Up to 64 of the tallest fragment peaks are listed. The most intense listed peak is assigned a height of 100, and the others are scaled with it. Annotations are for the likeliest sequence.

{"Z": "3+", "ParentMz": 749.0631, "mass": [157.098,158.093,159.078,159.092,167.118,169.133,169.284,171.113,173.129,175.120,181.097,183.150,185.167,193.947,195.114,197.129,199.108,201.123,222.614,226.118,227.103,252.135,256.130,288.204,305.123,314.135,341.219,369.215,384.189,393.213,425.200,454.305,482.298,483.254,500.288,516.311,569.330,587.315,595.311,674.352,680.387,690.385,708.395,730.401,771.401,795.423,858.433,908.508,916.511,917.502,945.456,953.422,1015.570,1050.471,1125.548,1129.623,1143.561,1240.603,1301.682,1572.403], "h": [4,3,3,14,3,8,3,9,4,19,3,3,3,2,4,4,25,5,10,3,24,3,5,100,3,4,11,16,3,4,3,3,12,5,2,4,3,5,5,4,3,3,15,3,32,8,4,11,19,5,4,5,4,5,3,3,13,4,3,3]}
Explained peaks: 175.120 (y1+), 288.204 (y2+), 500.288 (y4+), 587.315 (y5+), 674.352 (y6+), 771.401 (y7+), 858.433 (y8+), 945.456 (y9+), 1143.561 (y11+), 1240.603 (y12+), 201.123 (b2+), 795.423 (b8+), 908.508 (b9+), 158.093 (y1-NH3+), 483.254 (y4-NH3+), 1125.548 (y11-H2O+), 173.129 (a2+), 159.078 (int(TG)), 167.118 (int(PP-CO)), 171.113 (int(GI)), 181.097 (int(PT-H2O)), 195.114 (int(PP)), 199.108 (int(PT)), 227.103 (int(PE)), 256.130 (int(PTG)), 314.135 (int(SPE)), 369.215 (int(PTGI)), 393.213 (int(PPPT)), 482.298 (int(PTGIL)), 595.311 (int(PEPTGI))
Proposed peptides:
* LSPEPTGILPPPTSSPSSPDIR [0.99]
Molecular formula: C99H161N25O34
Calculated mass: 2244.1638 Da
Precursor error: +1.6 ppm
Explained intensity: 68%
Cleavages seen: 13 of 21
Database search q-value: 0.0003
Protein: BTB domain-containing protein (SMACR_07310, A0A8S8ZHR1)
Location: 875-896
Precursor neutral mass: 2244.167 Da

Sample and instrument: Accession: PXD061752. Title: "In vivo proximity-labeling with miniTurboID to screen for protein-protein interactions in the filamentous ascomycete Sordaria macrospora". Source organism: Sordaria macrospora. Digested with trypsin. MS/MS acquired on Q Exactive HF. Fragment m/z values are singly charged equivalents where a charge could be assigned, and as recorded otherwise.